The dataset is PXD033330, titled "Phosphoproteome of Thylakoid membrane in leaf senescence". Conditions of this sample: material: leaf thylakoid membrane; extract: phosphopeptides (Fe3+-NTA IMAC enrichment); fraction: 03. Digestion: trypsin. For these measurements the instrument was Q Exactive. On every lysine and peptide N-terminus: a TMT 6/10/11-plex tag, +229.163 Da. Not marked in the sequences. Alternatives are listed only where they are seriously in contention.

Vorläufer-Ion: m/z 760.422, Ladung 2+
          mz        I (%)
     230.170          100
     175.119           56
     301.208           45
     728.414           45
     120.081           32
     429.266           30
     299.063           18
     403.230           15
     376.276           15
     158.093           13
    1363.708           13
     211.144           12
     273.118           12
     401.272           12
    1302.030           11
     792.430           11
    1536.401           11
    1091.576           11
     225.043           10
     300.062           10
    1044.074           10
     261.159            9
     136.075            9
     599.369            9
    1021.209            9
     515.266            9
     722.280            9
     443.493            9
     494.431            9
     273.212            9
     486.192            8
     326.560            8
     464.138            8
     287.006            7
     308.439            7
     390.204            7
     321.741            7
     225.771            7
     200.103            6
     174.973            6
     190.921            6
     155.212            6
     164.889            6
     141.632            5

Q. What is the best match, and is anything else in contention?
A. AQLGEIFELDR (firm)

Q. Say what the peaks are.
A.
cleaved tag: 230.170
y1: 175.119
b1: 301.208
b5: 728.414
imm. F: 120.081
b2: 429.266
y3: 403.230
y1-NH3: 158.093
y2-NH3: 273.118
a2: 401.272
y6: 792.430
y9: 1091.576
int IF: 261.159
b4: 599.369
a1: 273.212
int EIF: 390.204

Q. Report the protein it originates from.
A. Photosystem II CP47 reaction center protein (psbB, P56777), residues 424 to 434.

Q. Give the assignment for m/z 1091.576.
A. For m/z 1091.576, the assignment is y9: the last 9 residues (LGEIFELDR), charge 1+.

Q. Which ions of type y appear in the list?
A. y1, y3, y6 and y9.

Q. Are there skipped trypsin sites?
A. No, none.